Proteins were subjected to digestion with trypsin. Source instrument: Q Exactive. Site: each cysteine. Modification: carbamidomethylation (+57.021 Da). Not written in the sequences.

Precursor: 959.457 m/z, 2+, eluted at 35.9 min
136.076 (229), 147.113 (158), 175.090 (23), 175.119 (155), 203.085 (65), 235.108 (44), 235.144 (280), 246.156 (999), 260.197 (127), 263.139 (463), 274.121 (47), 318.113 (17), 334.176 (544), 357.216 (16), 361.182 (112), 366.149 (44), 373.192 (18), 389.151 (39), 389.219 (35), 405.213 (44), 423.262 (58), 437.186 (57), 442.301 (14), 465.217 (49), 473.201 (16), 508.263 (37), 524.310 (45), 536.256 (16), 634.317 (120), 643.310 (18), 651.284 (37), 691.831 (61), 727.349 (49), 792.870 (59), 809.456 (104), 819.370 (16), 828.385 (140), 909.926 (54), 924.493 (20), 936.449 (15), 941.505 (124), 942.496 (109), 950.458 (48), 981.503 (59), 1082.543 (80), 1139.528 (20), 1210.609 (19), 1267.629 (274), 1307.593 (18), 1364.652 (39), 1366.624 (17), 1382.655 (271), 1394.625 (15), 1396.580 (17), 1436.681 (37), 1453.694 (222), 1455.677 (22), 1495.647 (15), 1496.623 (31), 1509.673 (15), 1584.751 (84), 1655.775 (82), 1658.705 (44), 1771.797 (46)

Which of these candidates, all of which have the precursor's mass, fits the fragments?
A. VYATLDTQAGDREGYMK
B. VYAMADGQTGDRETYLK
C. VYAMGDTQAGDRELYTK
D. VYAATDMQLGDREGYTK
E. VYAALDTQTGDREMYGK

Option B, VYAMADGQTGDRETYLK. The b and y ion matches total 9 for A, 28 for B, 17 for C, 10 for D and 10 for E.

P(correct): 99%
Fragment assignments:
mz,ion
334.176,b3+
263.139,b2+
235.144,a2+
1267.629,y11+
1382.655,y12+
136.076,imm. Y
1453.694,y13+
147.113,y1+
828.385,y15++
260.197,y2+
634.317,y11++
809.456,y6+
1584.751,y14+
1655.775,y15+
1082.543,y9+
203.085,internal AM
691.831,y12++
792.870,y14++
981.503,y8+
423.262,y3+
437.186,internal YAMA
909.926,y16++
727.349,y13++
465.217,b4+
950.458,precursor-H2O++
274.121,internal AMA
1771.797,b16+
524.310,y4+
1658.705,b15+
366.149,internal YAM
235.108,internal YA
389.151,internal AMAD
1364.652,y12-H2O+
651.284,b6+
1436.681,y13-NH3+
508.263,a5+
175.090,internal AM-CO
924.493,y7+
1210.609,y10+
318.113,internal MAD
536.256,b5+
1495.647,b14+